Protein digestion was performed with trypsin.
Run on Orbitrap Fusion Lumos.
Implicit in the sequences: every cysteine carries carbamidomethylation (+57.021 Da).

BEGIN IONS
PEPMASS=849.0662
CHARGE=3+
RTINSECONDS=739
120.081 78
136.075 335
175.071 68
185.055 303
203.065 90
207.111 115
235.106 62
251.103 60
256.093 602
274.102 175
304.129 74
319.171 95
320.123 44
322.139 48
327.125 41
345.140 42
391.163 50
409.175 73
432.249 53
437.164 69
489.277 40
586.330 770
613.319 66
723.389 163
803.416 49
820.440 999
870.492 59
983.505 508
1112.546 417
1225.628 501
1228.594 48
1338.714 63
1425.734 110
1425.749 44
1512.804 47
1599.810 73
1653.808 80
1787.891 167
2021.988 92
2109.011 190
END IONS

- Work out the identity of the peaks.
  319.171: y3 +SGR
489.277: y5 +GI
586.330: y6 +P
723.389: y7 +H
820.440: y8 +P
983.505: y9 +Y
1112.546: y10 +E
1225.628: y11 +L
613.319: y11^2+
1338.714: y12 +I
1425.749: y13 +S
1599.810: y15 +SS
1787.891: y17 +ST
2021.988: y19 +SF
2109.011: y20 +S
203.065: b2 +DS
274.102: b3 +A
437.164: b4 +Y
803.416: y8-NH3
185.055: b2-H2O
256.093: b3-H2O
175.071: a2
207.111: internal AY-CO
235.106: internal AY
251.103: internal YS
304.129: internal SAY-H2O
322.139: internal SAY
120.081: imm F
136.075: imm Y

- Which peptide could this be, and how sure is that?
  DSAYSSFSTSSSILEYPHPGISGR, 99%

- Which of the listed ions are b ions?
  b2, b3 and b4.